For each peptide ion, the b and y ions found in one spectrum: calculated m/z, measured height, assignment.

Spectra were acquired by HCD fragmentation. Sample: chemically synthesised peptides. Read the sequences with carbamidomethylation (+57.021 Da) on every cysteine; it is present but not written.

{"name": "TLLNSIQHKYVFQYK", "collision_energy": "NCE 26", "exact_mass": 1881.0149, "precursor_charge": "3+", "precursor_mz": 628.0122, "mz_array": [147.1128,215.1390,310.1761,328.2231,488.2686,518.3009,556.7980,585.3031,599.8326,620.8273,677.3693,684.3715,720.8853,777.9068,834.4489,847.4349,890.9908], "intensity_array": [20,210,20,20,10,10,20,10,20,20,20,20,90,380,1000,30,30], "ion": ["y1","b2","y2","b3","y7++","b9++","y8++","y4","b10++","y9++","y10++","y5","y11++","y12++","y13++","y6","y14++"]}

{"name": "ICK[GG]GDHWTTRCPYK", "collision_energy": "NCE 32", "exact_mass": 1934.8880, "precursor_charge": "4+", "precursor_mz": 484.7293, "mz_array": [147.1128,274.1220,310.1761,407.2289,412.7078,416.8696,463.2317,474.2191,510.5627,516.2599,554.9317,556.2713,567.2595,608.2753,624.8008,682.3142,710.8250,824.4083,825.3672,925.4560,1111.5353], "intensity_array": [470,180,50,100,40,140,180,120,60,50,140,440,80,600,610,80,1000,280,210,490,150], "ion": ["y1","b2","y2","y3","y6++","y9+++","y7++","y11+++","b11+++","b3","y12+++","y8++","y4","y13+++","y9++","y10++","y11++","y6","b6","y7","y8"]}

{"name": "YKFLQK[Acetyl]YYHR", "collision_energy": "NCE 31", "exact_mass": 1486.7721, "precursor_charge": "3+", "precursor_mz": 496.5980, "mz_array": [156.5926,175.1190,238.1242,292.1656,312.1779,319.6559,404.7086,425.7447,439.2340,468.7379,475.2412,525.2800,552.3181,598.8142,638.3045,662.8617,680.3766,808.4100,850.4822,936.4686,1013.5455,1049.5527,1196.6211], "intensity_array": [40,420,40,250,460,60,150,20,170,280,880,430,50,1000,970,590,70,750,90,640,30,140,60], "ion": ["y2++","y1","y3++","b2","y2","y4++","y5++","b6++","b3","y6++","y3","y7++","b4","y8++","y4","y9++","b5","y5","b6","y6","b7","y7","y8"]}

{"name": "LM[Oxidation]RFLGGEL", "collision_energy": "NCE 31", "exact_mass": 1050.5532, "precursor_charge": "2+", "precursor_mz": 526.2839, "mz_array": [132.1019,261.1267,261.1445,282.6518,318.1660,367.7045,375.1874,396.2153,417.2278,460.7366,469.7419,488.2715,564.2963,635.3399,677.3803,734.4018,791.4410,920.4658,938.4764], "intensity_array": [970,40,30,30,40,40,70,90,150,390,20,60,200,20,600,330,890,1000,210], "ion": ["y1","b2","y2","b4++","y3","b6++","y4","b7++","b3","b8++","y8++","y5","b4","y6","b5","b6","y7","b8","y8"]}

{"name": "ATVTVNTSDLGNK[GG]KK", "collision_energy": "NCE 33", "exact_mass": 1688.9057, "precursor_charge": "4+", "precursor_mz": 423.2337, "mz_array": [147.1128,173.0921,272.1605,275.2078,316.1979,344.7086,373.2082,401.2507,458.7642,472.2766,502.2802,515.2740,517.3456,552.8040,609.8255,631.3886,659.3597,688.4100,709.8835,801.4941,916.5211,1003.5531], "intensity_array": [570,470,60,170,120,320,280,630,500,160,700,100,120,360,140,240,110,1000,70,360,260,190], "ion": ["y1","b2","b3","y2","y4++","y5++","b4","y6++","y7++","b5","y8++","b14+++","y3","y9++","y10++","y4","y11++","y5","y12++","y6","y7","y8"]}

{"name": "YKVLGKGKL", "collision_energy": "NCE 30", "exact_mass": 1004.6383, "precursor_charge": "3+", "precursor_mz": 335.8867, "mz_array": [132.1019,251.6710,260.1969,292.1656,308.2130,317.2183,357.7473,391.2340,421.7947,445.3133,502.3347,615.4188,714.4872], "intensity_array": [167,133,167,333,300,500,200,233,367,167,1000,867,267], "ion": ["y1","y5++","y2","b2","y6++","y3","y7++","b3","y8++","y4","y5","y6","y7"]}

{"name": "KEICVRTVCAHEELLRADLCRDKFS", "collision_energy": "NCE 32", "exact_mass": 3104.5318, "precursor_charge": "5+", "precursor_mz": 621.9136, "mz_array": [106.0499,253.1183,258.1448,371.2289,381.2133,444.2420,452.2288,463.2317,493.7762,495.2430,496.2402,498.6013,538.2572,541.6155,556.2637,573.7916,584.6297,609.3101,630.3279,653.9950,677.8395,690.8563,707.3386,727.7016,740.3614,742.3608,747.3983,811.9196,859.1005,876.4409,909.1159,912.4440,925.4560,944.9703,980.4889,1060.5043], "intensity_array": [381,286,95,48,190,48,190,333,48,143,95,95,95,143,95,143,95,286,429,48,238,143,143,143,95,143,381,619,95,1000,95,381,143,190,95,48], "ion": ["y1","y2","b2","b3","y3","b7++","b11+++","y7++","b8++","b12+++","y4","y12+++","b13+++","y13+++","y9++","b9++","y14+++","b10++","b5","y16+++","b11++","y11++","y17+++","b18+++","y18+++","b12++","y12++","y13++","y21+++","y14++","b22+++","y22+++","y7","y15++","y16++","y17++"]}

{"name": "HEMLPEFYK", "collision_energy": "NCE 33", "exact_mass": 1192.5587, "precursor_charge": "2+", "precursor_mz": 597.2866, "mz_array": [147.1128,267.1088,304.6467,310.1761,342.1736,369.1680,398.1493,457.2445,511.2333,586.2871,608.2861,683.3399,737.3287,796.4240,884.3971,927.4645,1047.4604,1056.5071], "intensity_array": [550,1000,40,580,10,30,390,380,720,50,30,920,490,180,320,480,60,380], "ion": ["y1","b2","b5++","y2","y5++","b6++","b3","y3","b4","y4","b5","y5","b6","y6","b7","y7","b8","y8"]}